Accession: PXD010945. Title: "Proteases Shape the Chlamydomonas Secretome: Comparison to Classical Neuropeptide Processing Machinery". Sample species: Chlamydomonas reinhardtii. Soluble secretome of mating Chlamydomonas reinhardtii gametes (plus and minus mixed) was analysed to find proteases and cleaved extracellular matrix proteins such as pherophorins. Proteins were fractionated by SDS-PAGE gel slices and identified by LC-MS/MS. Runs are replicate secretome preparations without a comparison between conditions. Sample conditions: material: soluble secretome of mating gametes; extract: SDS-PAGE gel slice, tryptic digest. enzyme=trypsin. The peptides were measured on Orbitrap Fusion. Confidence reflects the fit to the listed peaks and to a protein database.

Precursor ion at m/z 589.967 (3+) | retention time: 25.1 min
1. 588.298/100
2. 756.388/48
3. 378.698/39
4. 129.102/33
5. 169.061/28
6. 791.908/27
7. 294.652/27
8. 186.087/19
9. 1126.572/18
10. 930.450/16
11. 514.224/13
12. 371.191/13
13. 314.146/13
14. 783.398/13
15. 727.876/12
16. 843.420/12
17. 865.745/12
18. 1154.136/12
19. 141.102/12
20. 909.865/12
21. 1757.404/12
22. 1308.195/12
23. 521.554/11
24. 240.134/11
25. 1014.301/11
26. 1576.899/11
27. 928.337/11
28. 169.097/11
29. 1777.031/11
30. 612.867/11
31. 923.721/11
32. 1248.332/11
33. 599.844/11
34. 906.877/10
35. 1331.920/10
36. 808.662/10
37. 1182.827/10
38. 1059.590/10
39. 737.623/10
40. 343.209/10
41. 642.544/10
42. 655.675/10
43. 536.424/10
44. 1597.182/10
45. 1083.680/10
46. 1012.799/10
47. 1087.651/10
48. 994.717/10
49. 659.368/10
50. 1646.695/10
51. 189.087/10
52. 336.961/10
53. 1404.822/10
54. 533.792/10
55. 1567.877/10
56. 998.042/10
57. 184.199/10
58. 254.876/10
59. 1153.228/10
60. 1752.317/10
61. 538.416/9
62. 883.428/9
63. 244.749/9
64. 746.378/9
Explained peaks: 588.298 [y6]; 756.388 [y8]; 378.698 [y8(2+)]; 129.102 [y1-18]; 169.061 [b2-17]; 791.908 [y16(2+)]; 294.652 [y6(2+)]; 186.087 [b2]; 1126.572 [y12]; 930.450 [y10]; 514.224 [b5]; 371.191 [internal PVSS]; 314.146 [b3]; 783.398 [y16-17(2+)]; 727.876 [y15(2+)]; 843.420 [y9]; 141.102 [internal PA-28]; 240.134 [internal APA]; 169.097 [internal PA]
Assignment: GQQAEKPVSSPAPASADK, 0.90
Chemical formula: C74H122N22O28; Monoisotopic mass: 1766.8799 Da; Bond coverage: 8 of 17; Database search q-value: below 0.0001; Protein match: HP domain-containing protein (CHLRE_12g524400v5, A0A2K3D4C8); Protein positions: 195-212; Organism: Chlamydomonas reinhardtii; Order not shown by the fragments: G1-Q2, A4-E5, P7-V8, P11-A12, P13-K18